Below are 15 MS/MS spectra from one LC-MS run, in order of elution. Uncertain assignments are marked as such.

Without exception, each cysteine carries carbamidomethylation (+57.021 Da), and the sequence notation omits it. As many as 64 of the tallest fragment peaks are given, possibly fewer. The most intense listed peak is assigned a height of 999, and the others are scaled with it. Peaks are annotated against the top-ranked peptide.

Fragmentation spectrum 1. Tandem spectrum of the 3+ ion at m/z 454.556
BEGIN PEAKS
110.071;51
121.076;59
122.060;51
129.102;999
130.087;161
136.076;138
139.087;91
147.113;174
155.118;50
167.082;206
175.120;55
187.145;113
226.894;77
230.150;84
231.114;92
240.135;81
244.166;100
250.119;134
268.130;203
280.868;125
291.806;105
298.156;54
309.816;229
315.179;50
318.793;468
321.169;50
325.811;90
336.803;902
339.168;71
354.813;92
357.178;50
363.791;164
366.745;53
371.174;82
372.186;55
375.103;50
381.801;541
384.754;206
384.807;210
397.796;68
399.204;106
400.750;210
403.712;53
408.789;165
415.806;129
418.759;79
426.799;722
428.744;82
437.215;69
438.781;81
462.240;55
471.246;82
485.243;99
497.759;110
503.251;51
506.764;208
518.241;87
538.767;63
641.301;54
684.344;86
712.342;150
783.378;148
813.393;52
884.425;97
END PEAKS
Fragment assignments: [(147.113, "y1 +K"), (503.251, "y8(2+)"), (538.767, "y9(2+) +A"), (357.178, "b3 +[+27.9949]-EKA"), (129.102, "y1-H2O"), (130.087, "y1-NH3"), (230.150, "y2-CH4SO"), (471.246, "y8-CH4SO(2+)"), (506.764, "y9-CH4SO(2+)"), (268.130, "b2-H2O"), (339.168, "b3-H2O"), (136.076, "imm Y")]
Putative IDs:
- [+27.9949]-EKATGRYYAM[+15.9949]K, speculative
- EK[+27.9949]ATGRYYAM[+15.9949]K, speculative

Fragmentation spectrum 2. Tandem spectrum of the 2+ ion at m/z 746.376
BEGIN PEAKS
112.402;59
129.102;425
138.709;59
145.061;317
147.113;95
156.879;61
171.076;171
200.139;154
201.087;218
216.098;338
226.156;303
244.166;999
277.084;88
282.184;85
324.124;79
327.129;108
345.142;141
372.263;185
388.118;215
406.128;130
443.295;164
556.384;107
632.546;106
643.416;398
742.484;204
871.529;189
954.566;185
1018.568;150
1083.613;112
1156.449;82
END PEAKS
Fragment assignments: [(147.113, "y1 +K"), (244.166, "y2 +P"), (372.263, "y3 +K"), (443.295, "y4 +A"), (556.384, "y5 +L"), (643.416, "y6 +S"), (742.484, "y7 +V"), (871.529, "y8 +E"), (1018.568, "y9 +M[+15.9949]"), (145.061, "b2 +SG"), (216.098, "b3 +A"), (345.142, "b4 +E"), (129.102, "y1-H2O"), (226.156, "y2-H2O"), (954.566, "y9-CH4SO"), (1083.613, "y10-CH4SO"), (327.129, "b4-H2O"), (200.139, "internal AK"), (201.087, "internal AE"), (277.084, "internal EM[+15.9949]"), (388.118, "internal EEM[+15.9949]-H2O"), (406.128, "internal EEM[+15.9949]")]
Putative IDs:
- SGAEEM[+15.9949]EVSLAKPK, firm
Matched intensity: 88%; Cleavages seen: 12 of 13; Termini: one end was not made by the enzyme; Residues whose order the peaks leave open: S1-G2

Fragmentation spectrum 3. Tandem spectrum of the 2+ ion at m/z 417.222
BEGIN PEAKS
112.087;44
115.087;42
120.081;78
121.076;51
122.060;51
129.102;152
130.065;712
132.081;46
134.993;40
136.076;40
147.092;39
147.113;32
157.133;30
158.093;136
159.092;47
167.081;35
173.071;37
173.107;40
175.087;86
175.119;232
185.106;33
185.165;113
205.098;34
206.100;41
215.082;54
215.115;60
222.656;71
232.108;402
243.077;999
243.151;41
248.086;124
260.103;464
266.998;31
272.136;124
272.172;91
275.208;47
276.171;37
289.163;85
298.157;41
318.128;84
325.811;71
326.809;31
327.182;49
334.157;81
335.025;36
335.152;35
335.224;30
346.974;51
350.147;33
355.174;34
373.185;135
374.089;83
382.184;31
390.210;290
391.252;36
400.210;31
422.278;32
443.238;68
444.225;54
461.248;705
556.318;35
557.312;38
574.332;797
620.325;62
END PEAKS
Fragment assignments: [(175.119, "y1 +R"), (289.163, "y3 +GG"), (390.210, "y4 +T"), (461.248, "y5 +A"), (574.332, "y6 +L"), (260.103, "b2 +GW[+15.9949]"), (373.185, "b3 +L"), (444.225, "b4 +A"), (158.093, "y1-NH3"), (215.115, "y2-NH3"), (272.136, "y3-NH3"), (443.238, "y5-H2O"), (556.318, "y6-H2O"), (355.174, "b3-H2O"), (232.108, "a2"), (112.087, "imm R-NH3"), (159.092, "imm W")]
Putative IDs:
- GW[+15.9949]LATGGR, tentative

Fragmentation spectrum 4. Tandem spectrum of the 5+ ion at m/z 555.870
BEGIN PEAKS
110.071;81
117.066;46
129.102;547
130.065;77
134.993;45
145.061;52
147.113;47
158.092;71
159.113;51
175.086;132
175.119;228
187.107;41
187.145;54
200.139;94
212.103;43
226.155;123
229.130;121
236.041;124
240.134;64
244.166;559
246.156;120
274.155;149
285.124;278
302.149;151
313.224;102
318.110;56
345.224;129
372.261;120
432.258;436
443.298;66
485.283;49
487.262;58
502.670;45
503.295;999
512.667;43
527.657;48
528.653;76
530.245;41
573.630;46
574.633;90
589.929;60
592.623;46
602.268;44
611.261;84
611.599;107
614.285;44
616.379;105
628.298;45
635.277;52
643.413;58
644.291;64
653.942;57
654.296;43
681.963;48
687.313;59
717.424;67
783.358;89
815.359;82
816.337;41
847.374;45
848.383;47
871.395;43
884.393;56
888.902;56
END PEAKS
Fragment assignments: [(175.119, "y1 +R"), (246.156, "y2 +A"), (345.224, "y3 +V"), (432.258, "y4 +S"), (503.295, "y5 +A"), (616.379, "y6 +I"), (717.424, "y7 +T"), (530.245, "b8(2+)"), (611.261, "b14(3+)"), (644.291, "b15(3+) +V"), (158.092, "y1-NH3"), (229.130, "y2-NH3"), (485.283, "y5-H2O"), (110.071, "imm H"), (611.599, "b14(3+) iso1")]
Putative IDs:
- VW[+31.9898]DMTTHRAKEM[+15.9949]HCVQTIASVAR, speculative
- VW[+31.9898]DM[+15.9949]TTHRAKEMHCVQTIASVAR, speculative
- VWDM[+31.9898]TTHRAKEM[+15.9949]HCVQTIASVAR, speculative

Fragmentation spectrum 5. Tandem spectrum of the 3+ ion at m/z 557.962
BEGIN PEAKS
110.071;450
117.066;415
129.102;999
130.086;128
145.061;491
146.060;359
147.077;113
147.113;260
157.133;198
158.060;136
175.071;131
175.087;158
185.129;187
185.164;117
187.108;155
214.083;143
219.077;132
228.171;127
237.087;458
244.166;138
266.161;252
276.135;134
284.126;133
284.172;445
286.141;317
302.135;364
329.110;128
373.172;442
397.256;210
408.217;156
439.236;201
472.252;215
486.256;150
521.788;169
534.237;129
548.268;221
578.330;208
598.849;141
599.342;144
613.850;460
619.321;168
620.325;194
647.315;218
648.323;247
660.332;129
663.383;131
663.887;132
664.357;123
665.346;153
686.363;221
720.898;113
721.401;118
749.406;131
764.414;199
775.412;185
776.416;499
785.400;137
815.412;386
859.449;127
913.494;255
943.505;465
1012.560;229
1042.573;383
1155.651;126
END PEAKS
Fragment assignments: none
Putative IDs: unassigned

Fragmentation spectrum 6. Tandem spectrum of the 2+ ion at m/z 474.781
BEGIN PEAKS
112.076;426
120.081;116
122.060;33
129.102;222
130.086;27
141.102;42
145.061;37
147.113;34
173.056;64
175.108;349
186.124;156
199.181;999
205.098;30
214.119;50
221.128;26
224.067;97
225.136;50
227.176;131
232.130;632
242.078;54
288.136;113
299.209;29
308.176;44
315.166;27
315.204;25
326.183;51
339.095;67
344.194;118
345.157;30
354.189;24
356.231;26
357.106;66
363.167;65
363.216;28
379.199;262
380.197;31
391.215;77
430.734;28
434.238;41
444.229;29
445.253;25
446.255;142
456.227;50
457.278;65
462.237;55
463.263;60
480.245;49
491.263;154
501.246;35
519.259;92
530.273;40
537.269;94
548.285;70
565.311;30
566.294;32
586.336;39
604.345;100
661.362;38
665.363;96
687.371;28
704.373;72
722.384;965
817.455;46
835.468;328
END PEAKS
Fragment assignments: none
Putative IDs: not identified

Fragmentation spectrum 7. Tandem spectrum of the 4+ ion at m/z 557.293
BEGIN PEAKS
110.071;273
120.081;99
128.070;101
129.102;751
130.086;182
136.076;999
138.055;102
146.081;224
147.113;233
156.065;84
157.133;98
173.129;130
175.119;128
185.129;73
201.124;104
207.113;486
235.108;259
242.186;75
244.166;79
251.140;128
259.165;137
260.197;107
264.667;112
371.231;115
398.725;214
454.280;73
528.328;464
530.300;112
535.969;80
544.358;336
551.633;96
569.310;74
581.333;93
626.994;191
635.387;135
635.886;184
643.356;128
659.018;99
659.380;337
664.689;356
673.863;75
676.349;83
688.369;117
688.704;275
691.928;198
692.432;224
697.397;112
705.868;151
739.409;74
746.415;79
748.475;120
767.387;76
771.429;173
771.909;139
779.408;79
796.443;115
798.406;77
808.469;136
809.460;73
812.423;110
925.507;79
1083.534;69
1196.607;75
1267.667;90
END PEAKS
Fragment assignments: [(175.119, "y1 +R"), (544.358, "y5"), (659.380, "y6 +N[+0.9840]"), (796.443, "y7 +H"), (398.725, "y7(2+)"), (626.994, "y17(3+)"), (664.689, "y18(3+) +L"), (688.369, "y19(3+) +A"), (235.108, "b2 +YA"), (779.408, "y7-NH3"), (207.113, "a2"), (110.071, "imm H"), (136.076, "imm Y"), (688.704, "y19(3+) iso1")]
Putative IDs:
- YALAGRPLAELCDHN[+0.9840]AKVAR, good
Matched intensity: 38%; Cleavages seen: 7 of 19; Residues whose order the peaks leave open: A4-D13, A16-A19

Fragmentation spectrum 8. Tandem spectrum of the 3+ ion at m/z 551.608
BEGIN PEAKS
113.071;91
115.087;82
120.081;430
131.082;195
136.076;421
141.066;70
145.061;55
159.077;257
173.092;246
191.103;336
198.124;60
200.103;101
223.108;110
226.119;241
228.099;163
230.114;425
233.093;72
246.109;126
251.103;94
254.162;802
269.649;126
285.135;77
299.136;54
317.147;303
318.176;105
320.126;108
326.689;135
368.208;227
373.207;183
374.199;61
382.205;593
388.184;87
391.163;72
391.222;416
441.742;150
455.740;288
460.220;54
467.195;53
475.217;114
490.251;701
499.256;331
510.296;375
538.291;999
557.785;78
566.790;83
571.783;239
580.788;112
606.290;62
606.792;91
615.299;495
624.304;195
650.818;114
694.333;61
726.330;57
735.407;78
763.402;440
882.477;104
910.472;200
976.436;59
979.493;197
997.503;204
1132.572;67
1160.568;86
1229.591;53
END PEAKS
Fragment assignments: none
Putative IDs: no peptide assigned

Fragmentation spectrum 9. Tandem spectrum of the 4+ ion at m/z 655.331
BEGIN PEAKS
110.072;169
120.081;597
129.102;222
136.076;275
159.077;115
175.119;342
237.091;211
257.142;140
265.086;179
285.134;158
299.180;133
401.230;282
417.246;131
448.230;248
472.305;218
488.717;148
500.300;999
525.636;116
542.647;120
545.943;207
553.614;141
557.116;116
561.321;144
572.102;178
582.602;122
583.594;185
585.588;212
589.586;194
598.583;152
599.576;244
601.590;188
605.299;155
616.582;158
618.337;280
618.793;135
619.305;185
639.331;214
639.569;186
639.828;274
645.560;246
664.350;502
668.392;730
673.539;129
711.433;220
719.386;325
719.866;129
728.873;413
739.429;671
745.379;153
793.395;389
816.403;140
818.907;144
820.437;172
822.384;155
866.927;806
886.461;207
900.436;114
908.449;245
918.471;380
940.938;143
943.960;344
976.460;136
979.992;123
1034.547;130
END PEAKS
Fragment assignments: [(175.119, "y1 +R"), (448.230, "y3 +AW[+15.9949]"), (561.321, "y4 +I"), (618.337, "y5 +G"), (719.386, "y6 +T"), (820.437, "y7 +T"), (1034.547, "y9 +DV"), (664.350, "y11(2+) +HR"), (728.873, "y12(2+) +E"), (793.395, "y13(2+) +E"), (866.927, "y14(2+) +F"), (401.230, "b3 +RPF"), (500.300, "b4 +V"), (299.180, "b5(2+) +P"), (668.392, "b6 +A"), (739.429, "b7 +A"), (886.461, "b8 +M[+15.9949]"), (719.866, "y12-H2O(2+)"), (472.305, "a4"), (711.433, "a7"), (639.331, "prec-CH4SO(4+)"), (159.077, "internal TG"), (110.072, "imm H"), (120.081, "imm F")]
Putative IDs:
- RPFVPAAM[+15.9949]FEEHRDVTTGIAW[+15.9949]R, fair

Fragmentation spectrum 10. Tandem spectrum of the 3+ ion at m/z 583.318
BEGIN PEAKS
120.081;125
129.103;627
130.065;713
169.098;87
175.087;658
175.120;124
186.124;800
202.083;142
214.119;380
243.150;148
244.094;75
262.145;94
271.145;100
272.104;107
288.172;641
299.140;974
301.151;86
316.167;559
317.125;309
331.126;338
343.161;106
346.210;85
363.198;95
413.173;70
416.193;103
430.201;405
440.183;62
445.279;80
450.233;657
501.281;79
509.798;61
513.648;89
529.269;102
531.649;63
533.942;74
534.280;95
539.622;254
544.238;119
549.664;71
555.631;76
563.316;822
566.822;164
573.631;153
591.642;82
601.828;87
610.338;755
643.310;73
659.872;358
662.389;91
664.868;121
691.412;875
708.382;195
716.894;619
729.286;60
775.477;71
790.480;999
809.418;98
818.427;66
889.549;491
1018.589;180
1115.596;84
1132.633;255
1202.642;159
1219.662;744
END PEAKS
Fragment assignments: [(175.120, "y1 +R"), (363.198, "y3 +TS"), (450.233, "y4 +S"), (563.316, "y5 +L"), (691.412, "y6 +K"), (346.210, "y6(2+)"), (790.480, "y7 +V"), (889.549, "y8 +V"), (445.279, "y8(2+)"), (1018.589, "y9 +E"), (509.798, "y9(2+)"), (1132.633, "y10 +N"), (566.822, "y10(2+)"), (1219.662, "y11 +S"), (610.338, "y11(2+)"), (659.872, "y12(2+) +V"), (716.894, "y13(2+) +N"), (316.167, "b2 +LW[+15.9949]"), (1202.642, "y11-NH3"), (601.828, "y11-NH3(2+)"), (708.382, "y13-NH3(2+)"), (809.418, "y14-NH3(2+)"), (288.172, "a2"), (186.124, "internal NV-CO"), (202.083, "internal SN"), (214.119, "internal NV"), (244.094, "internal NE"), (301.151, "internal NVS"), (317.125, "internal W[+15.9949]N"), (331.126, "internal SNE"), (343.161, "internal NEV"), (416.193, "internal W[+15.9949]NV")]
Putative IDs:
- LW[+15.9949]NVSNEVVKLSTSR, fair

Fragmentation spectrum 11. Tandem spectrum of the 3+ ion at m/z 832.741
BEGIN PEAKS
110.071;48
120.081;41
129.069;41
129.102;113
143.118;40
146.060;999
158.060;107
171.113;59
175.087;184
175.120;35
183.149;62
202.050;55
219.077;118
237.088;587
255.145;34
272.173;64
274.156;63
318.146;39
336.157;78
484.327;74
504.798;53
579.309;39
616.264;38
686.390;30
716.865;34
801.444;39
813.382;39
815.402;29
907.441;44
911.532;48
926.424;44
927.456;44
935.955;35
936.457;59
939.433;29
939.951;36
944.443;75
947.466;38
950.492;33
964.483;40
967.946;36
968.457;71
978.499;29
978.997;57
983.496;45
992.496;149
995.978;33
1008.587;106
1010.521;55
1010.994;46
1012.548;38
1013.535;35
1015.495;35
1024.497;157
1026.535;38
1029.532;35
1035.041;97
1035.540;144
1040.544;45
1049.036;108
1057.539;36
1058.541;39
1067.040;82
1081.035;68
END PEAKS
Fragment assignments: [(175.120, "y1 +R"), (716.865, "y14(2+)"), (1024.497, "y20(2+)"), (1015.495, "b19(2+)"), (318.146, "y6-NH3(2+)"), (907.441, "y9-H2O"), (110.071, "imm H"), (120.081, "imm F")]
Putative IDs:
- FYHKADGMLHISGLSSVDAGAYR via the M+1 peak, speculative

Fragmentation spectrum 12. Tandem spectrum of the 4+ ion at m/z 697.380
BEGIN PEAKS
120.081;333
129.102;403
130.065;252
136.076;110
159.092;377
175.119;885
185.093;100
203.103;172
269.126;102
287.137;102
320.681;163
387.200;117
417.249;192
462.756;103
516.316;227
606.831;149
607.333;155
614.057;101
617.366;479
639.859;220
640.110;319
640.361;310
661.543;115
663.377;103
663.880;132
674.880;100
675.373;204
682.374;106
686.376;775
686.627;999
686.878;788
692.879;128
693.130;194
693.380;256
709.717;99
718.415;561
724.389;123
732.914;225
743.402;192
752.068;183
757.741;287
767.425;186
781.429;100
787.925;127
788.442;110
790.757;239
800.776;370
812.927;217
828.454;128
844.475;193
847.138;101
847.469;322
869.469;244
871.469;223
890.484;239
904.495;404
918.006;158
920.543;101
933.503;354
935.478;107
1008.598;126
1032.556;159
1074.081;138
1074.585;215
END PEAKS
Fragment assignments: [(175.119, "y1 +R"), (417.249, "y3 +IE"), (516.316, "y4 +V"), (617.366, "y5 +T"), (718.415, "y6 +T"), (904.495, "y7 +W"), (1032.556, "y8 +Q"), (787.925, "y12(2+)"), (844.475, "y13(2+) +I"), (918.006, "y14(2+) +F"), (1074.081, "y17(2+) +PNT"), (800.776, "y19(3+) +PR"), (639.859, "y20(4+) +R"), (387.200, "b3 +TER"), (640.361, "b5 +PR"), (320.681, "b5(2+)"), (606.831, "b10(2+)"), (663.377, "b11(2+) +I"), (757.741, "b18(3+)"), (790.757, "b19(3+) +V"), (828.454, "b20(3+) +I"), (871.469, "b21(3+) +E"), (287.137, "y2-NH3"), (935.478, "b8-NH3"), (732.914, "b12-NH3(2+)"), (812.927, "b13-NH3(2+)"), (869.469, "b14-NH3(2+)"), (933.503, "b15-NH3(2+)"), (203.103, "a2"), (692.879, "prec-H2O(4+)"), (693.130, "prec-NH3(4+)"), (120.081, "imm F"), (159.092, "imm W"), (607.333, "b10(2+) iso1"), (640.110, "y20(4+) iso1"), (663.880, "b11(2+) iso1"), (693.380, "prec-NH3(4+) iso1"), (1074.585, "y17(2+) iso1")]
Putative IDs:
- TERPRPNTFIIRCLQWTTVIER, good
Matched intensity: 60%; Cleavages seen: 15 of 21; Residues whose order the peaks leave open: T1-E2, P4-R5, P6-T8, R12-L14

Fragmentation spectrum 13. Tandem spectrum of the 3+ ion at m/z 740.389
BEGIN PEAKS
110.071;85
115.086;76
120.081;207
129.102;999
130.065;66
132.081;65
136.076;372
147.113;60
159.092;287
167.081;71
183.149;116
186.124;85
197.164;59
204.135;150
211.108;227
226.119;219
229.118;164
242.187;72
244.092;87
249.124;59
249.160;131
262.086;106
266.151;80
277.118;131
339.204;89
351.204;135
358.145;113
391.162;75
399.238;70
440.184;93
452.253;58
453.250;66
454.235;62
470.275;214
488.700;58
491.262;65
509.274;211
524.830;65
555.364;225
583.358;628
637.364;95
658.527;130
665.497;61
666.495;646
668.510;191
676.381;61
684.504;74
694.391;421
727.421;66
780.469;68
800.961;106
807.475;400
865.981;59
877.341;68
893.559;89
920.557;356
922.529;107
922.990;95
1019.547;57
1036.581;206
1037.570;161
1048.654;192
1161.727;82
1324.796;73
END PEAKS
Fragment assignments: [(147.113, "y1 +K"), (204.135, "y2 +G"), (351.204, "y3 +F"), (452.253, "y4 +T"), (509.274, "y5 +G"), (637.364, "y6 +K"), (694.391, "y7 +G"), (807.475, "y8 +L"), (920.557, "y9 +L"), (1048.654, "y10 +K"), (524.830, "y10(2+)"), (1161.727, "y11 +L"), (1324.796, "y12 +Y"), (727.421, "y13(2+) +E"), (800.961, "y14(2+) +F"), (229.118, "b2 +[+27.9949]-VT"), (129.102, "y1-H2O"), (186.124, "y2-H2O"), (491.262, "y5-H2O"), (676.381, "y7-H2O"), (211.108, "b2-H2O"), (358.145, "b3-H2O"), (877.341, "b7-H2O"), (391.162, "internal NEF"), (440.184, "internal FEY"), (120.081, "imm F"), (136.076, "imm Y")]
Putative IDs:
- [+27.9949]-VTM[+15.9949]NEFEYLKLLGKGTFGK, fair
- VT[+27.9949]M[+15.9949]NEFEYLKLLGKGTFGK, speculative

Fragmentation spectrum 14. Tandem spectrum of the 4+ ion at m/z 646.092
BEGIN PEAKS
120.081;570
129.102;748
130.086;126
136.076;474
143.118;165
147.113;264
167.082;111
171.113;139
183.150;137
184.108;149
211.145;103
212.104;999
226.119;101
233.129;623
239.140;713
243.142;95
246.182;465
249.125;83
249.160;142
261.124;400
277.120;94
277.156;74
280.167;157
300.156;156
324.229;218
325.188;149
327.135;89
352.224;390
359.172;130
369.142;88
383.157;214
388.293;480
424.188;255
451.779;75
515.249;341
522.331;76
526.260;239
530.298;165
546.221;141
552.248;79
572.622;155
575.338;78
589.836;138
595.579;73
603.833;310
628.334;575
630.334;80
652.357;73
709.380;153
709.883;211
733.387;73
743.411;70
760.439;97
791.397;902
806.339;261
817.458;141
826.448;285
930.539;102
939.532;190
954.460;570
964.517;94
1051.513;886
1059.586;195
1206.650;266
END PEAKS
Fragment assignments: [(147.113, "y1 +K"), (246.182, "y2 +V"), (515.249, "y5 +DGD[-18.0106]"), (628.334, "y6 +I"), (791.397, "y7 +Y"), (954.460, "y8 +Y"), (1051.513, "y9 +P"), (526.260, "y9(2+)"), (243.142, "b2 +NK"), (760.439, "b6"), (817.458, "b7 +G"), (930.539, "b8 +L"), (1059.586, "b9 +E"), (530.298, "b9(2+)"), (1206.650, "b10 +F"), (603.833, "b10(2+)"), (652.357, "b11(2+) +P"), (709.380, "b12(2+) +N"), (129.102, "y1-H2O"), (130.086, "y1-NH3"), (325.188, "y3-H2O"), (249.125, "y5-H2O(2+)"), (226.119, "b2-NH3"), (630.334, "b5-NH3"), (743.411, "b6-NH3"), (143.118, "internal LG-CO"), (171.113, "internal LG"), (183.150, "internal LP-CO"), (184.108, "internal PN-CO"), (211.145, "internal LP"), (212.104, "internal PN"), (233.129, "internal PY-CO"), (249.160, "internal YI-CO"), (261.124, "internal PY"), (277.120, "internal FE"), (277.156, "internal YI"), (300.156, "internal ELG"), (327.135, "internal YY"), (359.172, "internal FPN"), (369.142, "internal DGD[-18.0106]V"), (383.157, "internal IDGD[-18.0106]"), (424.188, "internal PYY"), (120.081, "imm F"), (136.076, "imm Y"), (709.883, "b12(2+) iso1")]
Putative IDs:
- NKKFELGLEFPNLPYYIDGD[-18.0106]VK, tentative
- NKKFELGLEFPNLPYYID[-18.0106]GDVK, tentative

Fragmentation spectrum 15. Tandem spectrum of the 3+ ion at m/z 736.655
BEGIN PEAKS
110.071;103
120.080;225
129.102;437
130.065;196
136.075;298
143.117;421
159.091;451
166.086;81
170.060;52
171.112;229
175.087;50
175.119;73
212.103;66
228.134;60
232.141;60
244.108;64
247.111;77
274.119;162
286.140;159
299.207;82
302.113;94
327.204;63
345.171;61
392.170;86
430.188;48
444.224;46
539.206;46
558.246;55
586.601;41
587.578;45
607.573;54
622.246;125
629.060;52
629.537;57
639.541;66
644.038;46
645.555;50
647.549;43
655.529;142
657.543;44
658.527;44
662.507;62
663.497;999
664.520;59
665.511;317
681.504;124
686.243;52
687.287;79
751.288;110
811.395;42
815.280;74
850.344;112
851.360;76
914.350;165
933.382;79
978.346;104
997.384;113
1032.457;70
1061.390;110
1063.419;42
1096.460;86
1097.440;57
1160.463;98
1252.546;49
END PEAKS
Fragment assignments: [(175.119, "y1 +R"), (232.141, "y2 +G"), (392.170, "y3 +C"), (686.243, "y5 +MM[+31.9898]"), (815.280, "y6 +E"), (978.346, "y7 +Y"), (171.112, "b2 +AV"), (286.140, "b3 +D"), (1061.390, "y8-CH4SO"), (143.117, "a2"), (228.134, "internal GLG"), (327.204, "internal GLGV"), (430.188, "internal WWG"), (136.075, "imm Y"), (159.091, "imm W")]
Putative IDs:
- AVDWWGLGVVM[+15.9949]YEMM[+31.9898]CGR, speculative
- AVDWWGLGVVM[+15.9949]YEM[+31.9898]MCGR, speculative

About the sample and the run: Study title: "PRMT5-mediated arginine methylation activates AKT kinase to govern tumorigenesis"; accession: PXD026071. The sample was obtained from Homo sapiens. The study asks whether arginine methylation directly regulates AKT kinase activity and identifies PRMT5-mediated symmetric dimethylation of AKT1 at R391. For mass spectrometry, HA-AKT1 was expressed in HEK293T cells, immunoprecipitated, gel-purified and digested to map the methylation site. The sample: strain: HEK293T; material: cells; genotype: HA-AKT1 overexpression; time: 48 h post transfection; extract: HA immunoprecipitation, AKT1 gel band. The proteins were cleaved with trypsin. How were the spectra acquired? On Orbitrap Fusion Lumos, using HCD.